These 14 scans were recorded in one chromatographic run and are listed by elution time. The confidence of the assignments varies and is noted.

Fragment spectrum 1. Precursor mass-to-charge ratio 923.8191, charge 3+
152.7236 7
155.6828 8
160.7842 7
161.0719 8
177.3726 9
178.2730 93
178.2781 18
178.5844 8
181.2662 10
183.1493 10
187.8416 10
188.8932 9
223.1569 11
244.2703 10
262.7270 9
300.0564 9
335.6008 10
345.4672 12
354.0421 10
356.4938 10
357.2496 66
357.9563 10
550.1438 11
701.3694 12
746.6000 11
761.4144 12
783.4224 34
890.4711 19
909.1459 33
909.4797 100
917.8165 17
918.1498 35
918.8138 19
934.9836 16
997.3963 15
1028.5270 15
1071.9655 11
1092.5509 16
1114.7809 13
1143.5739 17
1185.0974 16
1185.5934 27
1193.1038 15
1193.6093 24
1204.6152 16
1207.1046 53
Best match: TPLTTGRPGATQRIDSSGATSQTQPIK [60%]
What each peak is:
y3 357.2496
b15++ 783.4224
p-H2O+++ 917.8165
p-NH3+++ 918.1498
b21++ 1028.5270
b22++ 1092.5509
y12 1204.6152
b24++ 1207.1046

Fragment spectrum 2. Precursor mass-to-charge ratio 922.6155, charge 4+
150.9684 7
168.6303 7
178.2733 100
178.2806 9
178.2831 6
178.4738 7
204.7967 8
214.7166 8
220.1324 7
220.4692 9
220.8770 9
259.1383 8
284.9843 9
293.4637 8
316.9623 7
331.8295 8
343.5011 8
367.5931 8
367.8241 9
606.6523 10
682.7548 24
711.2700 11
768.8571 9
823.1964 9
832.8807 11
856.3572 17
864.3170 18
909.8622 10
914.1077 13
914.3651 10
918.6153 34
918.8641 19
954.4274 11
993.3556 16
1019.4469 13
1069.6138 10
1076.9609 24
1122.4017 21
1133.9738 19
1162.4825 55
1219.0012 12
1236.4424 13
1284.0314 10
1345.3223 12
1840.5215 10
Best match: M[Oxidation]SREDDNEENQGDDENEENVDSQRMELDNSK [90%]
What each peak is:
b11++ 682.7548
b12++ 711.2700
y14++ 832.8807
b7 864.3170
y16++ 954.4274
b8 993.3556
b9 1122.4017
y19++ 1133.9738
y20++ 1162.4825
b10 1236.4424

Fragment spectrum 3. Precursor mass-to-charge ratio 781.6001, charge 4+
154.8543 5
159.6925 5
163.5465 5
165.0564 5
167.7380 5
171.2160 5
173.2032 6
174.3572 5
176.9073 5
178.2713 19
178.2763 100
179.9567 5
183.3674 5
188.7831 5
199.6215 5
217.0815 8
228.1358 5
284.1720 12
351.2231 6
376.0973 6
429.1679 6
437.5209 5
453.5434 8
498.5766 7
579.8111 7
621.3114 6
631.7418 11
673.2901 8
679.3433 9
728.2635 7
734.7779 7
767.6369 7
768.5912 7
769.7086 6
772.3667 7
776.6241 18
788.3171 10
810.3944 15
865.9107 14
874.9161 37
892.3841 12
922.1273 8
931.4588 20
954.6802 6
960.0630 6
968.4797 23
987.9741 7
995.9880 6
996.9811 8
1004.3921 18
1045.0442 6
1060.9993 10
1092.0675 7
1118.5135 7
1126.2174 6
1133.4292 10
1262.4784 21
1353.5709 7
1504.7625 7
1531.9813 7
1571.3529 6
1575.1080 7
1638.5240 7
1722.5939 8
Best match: ARSNDEDTDEELEDFNFKPGSSGIADHK [90%]
What each peak is:
y2 284.1720
y17+++ 621.3114
b11++ 631.7418
b6 673.2901
y13++ 679.3433
b7 788.3171
y15++ 810.3944
y16-H2O++ 865.9107
y16++ 874.9161
y17++ 931.4588
y10 968.4797
y18++ 995.9880
b9 1004.3921
b10 1133.4292
b11 1262.4784
y14 1504.7625

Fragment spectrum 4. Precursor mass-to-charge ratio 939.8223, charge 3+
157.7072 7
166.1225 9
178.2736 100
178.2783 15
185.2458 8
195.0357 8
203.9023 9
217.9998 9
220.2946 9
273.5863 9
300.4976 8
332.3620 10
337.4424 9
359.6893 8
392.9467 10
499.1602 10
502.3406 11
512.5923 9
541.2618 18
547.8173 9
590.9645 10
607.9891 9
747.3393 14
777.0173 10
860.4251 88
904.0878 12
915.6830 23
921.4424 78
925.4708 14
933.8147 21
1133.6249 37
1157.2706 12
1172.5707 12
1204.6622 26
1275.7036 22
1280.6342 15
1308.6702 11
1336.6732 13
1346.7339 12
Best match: [Acetyl]-SREGFQIPTNLDAAAAGTSQARTATLK [90%]
What each peak is:
internal-PTNLD 541.2618
b6 747.3393
b7 860.4251
p-H2O+++ 933.8147
y11 1133.6249
b10 1172.5707
y12 1204.6622
y13 1275.7036
y14 1346.7339

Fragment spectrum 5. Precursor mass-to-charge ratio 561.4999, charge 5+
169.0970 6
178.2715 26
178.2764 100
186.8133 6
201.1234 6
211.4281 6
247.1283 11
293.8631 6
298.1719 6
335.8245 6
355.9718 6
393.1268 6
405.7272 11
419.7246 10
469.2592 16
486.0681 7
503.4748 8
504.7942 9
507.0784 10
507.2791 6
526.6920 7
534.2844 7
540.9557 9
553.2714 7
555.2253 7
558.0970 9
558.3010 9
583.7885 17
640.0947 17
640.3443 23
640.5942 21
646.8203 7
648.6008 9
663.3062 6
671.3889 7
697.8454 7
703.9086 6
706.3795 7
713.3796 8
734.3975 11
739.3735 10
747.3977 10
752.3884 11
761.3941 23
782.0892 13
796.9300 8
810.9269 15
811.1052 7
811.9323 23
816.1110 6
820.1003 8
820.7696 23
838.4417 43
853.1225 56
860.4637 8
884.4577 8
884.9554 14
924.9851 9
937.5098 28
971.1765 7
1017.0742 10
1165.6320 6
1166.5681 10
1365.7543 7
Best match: VDGRLPAEVVELLPHYKPRDGSQVE [60%]
What each peak is:
y2 247.1283
b8++ 419.7246
b9++ 469.2592
y22^5 507.2791
p-NH3^5 558.0970
p-NH3^5 isotope 558.3010
y12-H2O++ 697.8454
y14-H2O++ 810.9269
b8 838.4417
b23+++ 853.1225
y15++ 884.4577
y15++ isotope 884.9554
y16-H2O++ 924.9851
b9 937.5098
b11 1165.6320

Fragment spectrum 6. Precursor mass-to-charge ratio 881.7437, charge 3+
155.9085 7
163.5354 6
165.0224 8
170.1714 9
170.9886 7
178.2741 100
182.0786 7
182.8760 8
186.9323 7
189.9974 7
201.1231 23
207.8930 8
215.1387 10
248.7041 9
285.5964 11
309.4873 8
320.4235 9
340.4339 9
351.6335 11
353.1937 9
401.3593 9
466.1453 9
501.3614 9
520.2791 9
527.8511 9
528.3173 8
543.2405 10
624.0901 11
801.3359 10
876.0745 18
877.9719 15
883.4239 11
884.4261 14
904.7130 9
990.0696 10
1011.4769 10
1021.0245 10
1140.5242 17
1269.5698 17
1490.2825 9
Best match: DLENAQVEM[Oxidation]KSLEEQEYAIEMK [90%]
What each peak is:
a2 201.1231
y4 520.2791
b5 543.2405
p-NH3+++ 876.0745
y7 883.4239
y8 1011.4769
y9 1140.5242
y10 1269.5698

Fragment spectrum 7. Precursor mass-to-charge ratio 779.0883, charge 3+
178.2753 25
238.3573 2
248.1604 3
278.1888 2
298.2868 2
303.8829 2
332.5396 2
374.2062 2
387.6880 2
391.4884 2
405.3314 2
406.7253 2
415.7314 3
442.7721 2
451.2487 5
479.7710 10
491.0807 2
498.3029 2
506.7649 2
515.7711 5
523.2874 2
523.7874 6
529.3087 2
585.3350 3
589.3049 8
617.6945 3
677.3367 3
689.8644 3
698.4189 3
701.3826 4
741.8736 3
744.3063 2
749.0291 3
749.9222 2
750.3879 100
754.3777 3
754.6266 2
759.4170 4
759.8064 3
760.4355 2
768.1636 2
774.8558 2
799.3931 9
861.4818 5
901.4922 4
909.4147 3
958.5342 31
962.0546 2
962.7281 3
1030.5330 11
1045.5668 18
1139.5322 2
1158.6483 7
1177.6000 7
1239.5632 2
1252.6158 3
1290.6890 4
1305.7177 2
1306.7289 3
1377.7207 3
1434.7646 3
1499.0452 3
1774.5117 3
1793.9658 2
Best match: IRM[Oxidation]LTQAAEFLSPYISTHLK [99%]
What each peak is:
internal-PYI 374.2062
b7-H2O++ 406.7253
b7++ 415.7314
b8++ 451.2487
y8++ 479.7710
y4 498.3029
b9-H2O++ 506.7649
b9++ 515.7711
y9++ 523.2874
y5 585.3350
b10++ 589.3049
y6 698.4189
b6 759.4170
y7 861.4818
b8 901.4922
y8 958.5342
b9 1030.5330
y9 1045.5668
y10 1158.6483
b10 1177.6000
b11 1290.6890
y11 1305.7177
y11 isotope 1306.7289
b12 1377.7207
y12 1434.7646

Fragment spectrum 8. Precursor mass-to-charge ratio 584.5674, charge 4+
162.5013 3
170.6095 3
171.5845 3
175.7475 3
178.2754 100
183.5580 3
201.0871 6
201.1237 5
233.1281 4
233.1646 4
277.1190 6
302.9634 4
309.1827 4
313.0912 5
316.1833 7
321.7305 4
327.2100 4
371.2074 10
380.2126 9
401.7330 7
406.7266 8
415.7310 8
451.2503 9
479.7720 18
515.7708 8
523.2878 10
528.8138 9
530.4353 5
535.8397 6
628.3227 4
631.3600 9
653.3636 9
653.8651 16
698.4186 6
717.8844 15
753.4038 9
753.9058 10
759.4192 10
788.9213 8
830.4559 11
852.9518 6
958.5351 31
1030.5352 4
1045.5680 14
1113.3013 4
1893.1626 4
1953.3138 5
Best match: IRM[Oxidation]LTQAAEFLSPYISTHLK [90%]
What each peak is:
internal-AE 201.0871
internal-LS 201.1237
internal-EF 277.1190
b5++ 316.1833
b6-H2O++ 371.2074
b6++ 380.2126
b7-H2O++ 406.7266
b7++ 415.7310
b8++ 451.2503
y8++ 479.7720
b9++ 515.7708
y9++ 523.2878
b5 631.3600
y11++ 653.3636
y6 698.4186
y12++ 717.8844
y13++ 753.4038
y13++ isotope 753.9058
b6 759.4192
y14++ 788.9213
b7 830.4559
y15++ 852.9518
y8 958.5351
b9 1030.5352
y9 1045.5680

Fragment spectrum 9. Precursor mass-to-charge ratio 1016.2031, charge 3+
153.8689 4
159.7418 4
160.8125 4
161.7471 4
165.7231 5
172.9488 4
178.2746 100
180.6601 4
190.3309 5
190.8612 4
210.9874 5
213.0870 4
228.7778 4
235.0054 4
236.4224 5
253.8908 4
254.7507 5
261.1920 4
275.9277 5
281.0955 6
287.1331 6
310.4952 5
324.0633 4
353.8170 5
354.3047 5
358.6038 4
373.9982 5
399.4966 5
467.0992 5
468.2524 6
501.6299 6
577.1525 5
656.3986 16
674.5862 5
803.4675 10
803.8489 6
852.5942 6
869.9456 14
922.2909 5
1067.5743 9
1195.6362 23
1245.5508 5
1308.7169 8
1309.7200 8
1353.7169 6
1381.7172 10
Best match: IRQTNVQGGEAGGITQQIGATYFPIDAIK [60%]
What each peak is:
y6 656.3986
y7 803.4675
b17++ 869.9456
y9 1067.5743
y11 1195.6362
y12 1308.7169
y12 isotope 1309.7200
a14 1353.7169
b14 1381.7172

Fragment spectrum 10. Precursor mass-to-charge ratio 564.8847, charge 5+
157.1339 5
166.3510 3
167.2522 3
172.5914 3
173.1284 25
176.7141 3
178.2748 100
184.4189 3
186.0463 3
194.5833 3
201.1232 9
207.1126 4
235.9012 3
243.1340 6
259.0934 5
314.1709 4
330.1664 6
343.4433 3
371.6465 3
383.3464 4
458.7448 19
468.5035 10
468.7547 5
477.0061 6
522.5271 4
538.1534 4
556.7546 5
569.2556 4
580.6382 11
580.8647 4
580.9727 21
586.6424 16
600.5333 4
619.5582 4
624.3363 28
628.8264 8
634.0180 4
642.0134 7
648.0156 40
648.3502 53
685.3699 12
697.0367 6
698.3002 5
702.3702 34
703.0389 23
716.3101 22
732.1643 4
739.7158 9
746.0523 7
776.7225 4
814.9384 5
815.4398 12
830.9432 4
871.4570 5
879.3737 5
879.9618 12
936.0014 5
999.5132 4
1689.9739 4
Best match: SLEEQEYAIEMKIGSIESKLEEHK [90%]
What each peak is:
a2 173.1284
b2 201.1232
y3++ 207.1126
internal-AIE 314.1709
b3 330.1664
b5-H2O 569.2556
y15+++ 586.6424
y16+++ 624.3363
y11++ 628.8264
y17+++ 648.0156
y17+++ isotope 648.3502
y12++ 685.3699
b6-H2O 698.3002
y18+++ 702.3702
b6 716.3101
y14++ 814.9384
b7 879.3737
y16++ 936.0014
y8 999.5132

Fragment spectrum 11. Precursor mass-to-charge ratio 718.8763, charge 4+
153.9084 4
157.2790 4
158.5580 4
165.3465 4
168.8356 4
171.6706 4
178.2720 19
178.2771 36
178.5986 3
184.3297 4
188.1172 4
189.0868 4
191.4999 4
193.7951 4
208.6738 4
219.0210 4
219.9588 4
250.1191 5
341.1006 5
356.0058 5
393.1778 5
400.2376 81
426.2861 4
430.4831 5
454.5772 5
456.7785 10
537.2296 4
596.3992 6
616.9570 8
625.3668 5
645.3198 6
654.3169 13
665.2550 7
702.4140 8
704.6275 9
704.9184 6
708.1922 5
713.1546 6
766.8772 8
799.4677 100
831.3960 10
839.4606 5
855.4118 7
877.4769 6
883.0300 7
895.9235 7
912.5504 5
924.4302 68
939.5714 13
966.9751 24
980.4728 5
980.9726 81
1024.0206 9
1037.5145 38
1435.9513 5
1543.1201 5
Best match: DRYDDALNATRAAVEEGILPGGGTALVK [90%]
What each peak is:
y9++ 400.2376
y10++ 456.7785
b18+++ 654.3169
b5 665.2550
y8 702.4140
b14++ 766.8772
y9 799.4677
b15++ 831.3960
b16++ 895.9235
y10 912.5504
b17++ 924.4302
b18++ 980.9726
b19++ 1037.5145

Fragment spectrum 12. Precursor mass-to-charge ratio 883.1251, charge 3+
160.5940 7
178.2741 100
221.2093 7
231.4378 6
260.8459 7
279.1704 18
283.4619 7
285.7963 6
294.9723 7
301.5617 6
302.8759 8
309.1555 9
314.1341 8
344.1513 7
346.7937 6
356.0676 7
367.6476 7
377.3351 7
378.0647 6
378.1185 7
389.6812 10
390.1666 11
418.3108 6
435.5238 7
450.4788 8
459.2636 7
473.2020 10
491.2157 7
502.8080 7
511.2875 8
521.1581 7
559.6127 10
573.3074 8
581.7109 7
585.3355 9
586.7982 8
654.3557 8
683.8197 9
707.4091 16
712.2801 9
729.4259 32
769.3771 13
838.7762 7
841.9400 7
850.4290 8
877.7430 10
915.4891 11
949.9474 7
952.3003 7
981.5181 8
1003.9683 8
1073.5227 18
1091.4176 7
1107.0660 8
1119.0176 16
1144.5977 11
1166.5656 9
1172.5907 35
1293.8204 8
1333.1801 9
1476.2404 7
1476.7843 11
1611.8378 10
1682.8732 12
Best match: ESRIVSTEGNVPQTLAPVPYETFI [90%]
What each peak is:
y2 279.1704
internal-PYE 390.1666
internal-PYET 491.2157
internal-PQTLA 511.2875
b5 585.3355
b11++ 586.7982
b6-H2O 654.3557
y6 769.3771
b16++ 841.9400
y7-H2O 850.4290
b10 1073.5227
a11 1144.5977
b11 1172.5907
b15 1611.8378
b16 1682.8732

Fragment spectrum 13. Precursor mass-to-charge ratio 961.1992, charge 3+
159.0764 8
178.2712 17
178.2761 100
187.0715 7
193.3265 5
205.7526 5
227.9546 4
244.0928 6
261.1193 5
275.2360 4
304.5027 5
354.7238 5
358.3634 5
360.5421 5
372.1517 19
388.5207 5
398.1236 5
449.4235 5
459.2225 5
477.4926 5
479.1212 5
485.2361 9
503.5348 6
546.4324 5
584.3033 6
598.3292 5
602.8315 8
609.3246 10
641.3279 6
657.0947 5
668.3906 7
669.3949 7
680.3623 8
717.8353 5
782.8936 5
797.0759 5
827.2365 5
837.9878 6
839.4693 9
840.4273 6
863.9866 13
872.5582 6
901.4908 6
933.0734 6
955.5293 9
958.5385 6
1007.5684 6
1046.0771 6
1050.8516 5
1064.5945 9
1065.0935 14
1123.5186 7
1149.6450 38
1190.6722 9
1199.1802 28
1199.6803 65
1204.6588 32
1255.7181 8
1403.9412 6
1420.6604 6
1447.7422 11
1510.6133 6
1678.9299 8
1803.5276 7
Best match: DAGQIVGLNVLRVVNEPTAAALAYGLEK [99%]
What each peak is:
a2 159.0764
b2 187.0715
b3 244.0928
b4 372.1517
b5 485.2361
b6 584.3033
y12++ 602.8315
y5 609.3246
b7 641.3279
b13++ 668.3906
y6 680.3623
b16++ 839.4693
y17++ 901.4908
p-NH3+++ 955.5293
y19++ 1007.5684
y20++ 1064.5945
y20++ isotope 1065.0935
y22++ 1149.6450
y23-NH3++ 1190.6722
y23++ 1199.1802
y23++ isotope 1199.6803
y12 1204.6588
y24++ 1255.7181
y14 1447.7422

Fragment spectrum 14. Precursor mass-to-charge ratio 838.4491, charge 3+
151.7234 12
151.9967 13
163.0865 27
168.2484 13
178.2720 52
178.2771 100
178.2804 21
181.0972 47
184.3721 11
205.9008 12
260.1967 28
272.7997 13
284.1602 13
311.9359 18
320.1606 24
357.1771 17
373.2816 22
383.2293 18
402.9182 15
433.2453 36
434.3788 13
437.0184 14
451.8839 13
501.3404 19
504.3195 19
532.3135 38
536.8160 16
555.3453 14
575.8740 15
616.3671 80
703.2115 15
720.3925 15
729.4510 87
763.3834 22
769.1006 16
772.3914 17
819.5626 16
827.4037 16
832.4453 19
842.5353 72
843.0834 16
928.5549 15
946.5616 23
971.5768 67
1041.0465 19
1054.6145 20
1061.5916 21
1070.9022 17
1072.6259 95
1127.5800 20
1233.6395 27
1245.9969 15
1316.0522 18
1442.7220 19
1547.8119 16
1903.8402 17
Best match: YGVLVST[Phospho]LLDDGKTELLDQLLK [55%]; YGVLVS[Phospho]TLLDDGKTELLDQLLK [25%]; YGVLVSTLLDDGKT[Phospho]ELLDQLLK [5%]
What each peak is under the best match:
y2 260.1967
b3 320.1606
internal-LDQ 357.1771
y3 373.2816
b4 433.2453
y4 501.3404
a5 504.3195
b5 532.3135
y9++ 536.8160
y5 616.3671
y6 729.4510
p-H2O+++ 832.4453
y7 842.5353
b9-H3PO4 928.5549
y8 971.5768
y18++ 1041.0465
y9-H2O 1054.6145
y9 1072.6259

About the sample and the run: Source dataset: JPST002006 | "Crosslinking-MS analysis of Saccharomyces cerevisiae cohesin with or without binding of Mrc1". This one is from Saccharomyces cerevisiae. Sample conditions: material: purified proteins (cohesin, Tof1-Csm3, Chl1); treatment: with Mrc1; extract: size exclusion chromatography crosslink enrichment; fraction: SEC fraction 7. The peptides come from proteins digested with trypsin. Which instrument? Orbitrap Fusion Lumos.